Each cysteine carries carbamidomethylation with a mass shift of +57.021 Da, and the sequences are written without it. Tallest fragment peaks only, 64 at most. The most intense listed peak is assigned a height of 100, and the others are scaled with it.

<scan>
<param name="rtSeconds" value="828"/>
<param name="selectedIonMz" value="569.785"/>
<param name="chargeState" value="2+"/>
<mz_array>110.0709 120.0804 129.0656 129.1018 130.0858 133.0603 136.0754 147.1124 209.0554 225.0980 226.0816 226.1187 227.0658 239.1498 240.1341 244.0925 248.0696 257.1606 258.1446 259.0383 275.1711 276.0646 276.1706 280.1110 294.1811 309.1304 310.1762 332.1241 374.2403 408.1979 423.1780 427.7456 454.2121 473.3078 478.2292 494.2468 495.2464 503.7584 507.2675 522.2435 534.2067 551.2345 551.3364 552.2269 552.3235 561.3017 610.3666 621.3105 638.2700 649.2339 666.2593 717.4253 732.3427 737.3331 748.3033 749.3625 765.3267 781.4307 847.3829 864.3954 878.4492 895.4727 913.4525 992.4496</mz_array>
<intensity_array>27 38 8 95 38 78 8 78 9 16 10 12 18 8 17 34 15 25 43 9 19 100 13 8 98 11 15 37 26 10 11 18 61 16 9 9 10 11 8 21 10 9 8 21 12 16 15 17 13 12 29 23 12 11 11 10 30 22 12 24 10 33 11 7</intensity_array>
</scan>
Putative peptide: DQNGNHVVQK [99%]
Mods: none; Elemental formula: C46H75N17O17; Calculated monoisotopic mass: 1137.5527 Da; Matched intensity: 45%; Bonds covered: 7 of 9; Precursor neutral mass: 1137.555 Da; Stretches of unproven order: D1-Q2, G4-N5
Marked peaks: 147.1124 [y(1)] | 275.1711 [y(2)] | 374.2403 [y(3)] | 473.3078 [y(4)] | 610.3666 [y(5)] | 781.4307 [y(7)] | 895.4727 [y(8)] | 244.0925 [b(2)] | 666.2593 [b(6)] | 765.3267 [b(7)] | 864.3954 [b(8)] | 992.4496 [b(9)] | 129.1018 [y(1)-H2O] | 130.0858 [y(1)-NH3] | 257.1606 [y(2)-H2O] | 258.1446 [y(2)-NH3] | 878.4492 [y(8)-NH3] | 503.7584 [y(9)-NH3^2] | 226.0816 [b(2)-H2O] | 227.0658 [b(2)-NH3] | 649.2339 [b(6)-NH3] | 748.3033 [b(7)-NH3] | 737.3331 [a(7)] | 309.1304 [int. GNH] | 408.1979 [int. GNHV] | 110.0709 [immonium H]

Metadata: The sample material stems from Homo sapiens. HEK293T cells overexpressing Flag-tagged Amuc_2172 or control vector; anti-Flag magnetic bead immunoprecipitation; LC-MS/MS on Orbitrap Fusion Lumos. Proteins were proteolysed with trypsin. Run on Orbitrap Fusion Lumos, fragmented with HCD.